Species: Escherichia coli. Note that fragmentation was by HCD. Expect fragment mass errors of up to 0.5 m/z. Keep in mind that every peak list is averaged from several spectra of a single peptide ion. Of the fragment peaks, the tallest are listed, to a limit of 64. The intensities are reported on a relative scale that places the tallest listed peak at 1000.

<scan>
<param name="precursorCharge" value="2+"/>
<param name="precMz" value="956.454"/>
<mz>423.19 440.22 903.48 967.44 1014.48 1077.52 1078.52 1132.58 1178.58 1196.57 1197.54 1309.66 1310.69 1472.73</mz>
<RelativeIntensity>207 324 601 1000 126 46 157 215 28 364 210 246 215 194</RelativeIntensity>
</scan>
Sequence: NPDLYLTQPSLM(ox)NMMK - 30%; or NPDLYLTQPSLMNM(ox)MK - 30%; or NPDLYLTQPSLMNMM(ox)K - 30%
The peaks do not settle the modification site.
Protein match: Phosphoethanolamine transferase EptC (eptC, P0CB39) | Position in protein: 303-318
Annotation, assuming the first: 423.19 -> b4-NH3, 440.22 -> b4, 967.44 -> y8, 1014.48 -> a9, 1077.52 -> y9-H2O, 1078.52 -> y9-NH3, 1178.58 -> y10-H2O, 1196.57 -> y10, 1197.54 -> y10 13C, 1309.66 -> y11, 1310.69 -> y11 13C, 1472.73 -> y12